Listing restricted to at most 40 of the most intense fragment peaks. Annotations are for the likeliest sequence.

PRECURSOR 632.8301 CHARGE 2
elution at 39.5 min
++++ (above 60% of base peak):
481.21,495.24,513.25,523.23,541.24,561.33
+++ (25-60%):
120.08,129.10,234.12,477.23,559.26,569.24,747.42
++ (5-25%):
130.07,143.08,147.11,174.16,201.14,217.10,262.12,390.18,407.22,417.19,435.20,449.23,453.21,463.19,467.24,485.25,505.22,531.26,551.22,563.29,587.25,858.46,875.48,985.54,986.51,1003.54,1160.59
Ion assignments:
747.42,y7
875.48,y8
1003.54,y9
262.12,b2
390.18,b3
858.46,y8-NH3
985.54,y9-H2O
986.51,y9-NH3
234.12,a2
120.08,imm(F)
Proposed sequence: NFQQLASSLEK
Confidence: 0.90
Lower-ranked matches: n/a
Modified residues: none
Mass error: -0.2 ppm
Bonds covered: 3 of 10
Precursor neutral mass: 1263.646 Da

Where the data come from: Protease: trypsin.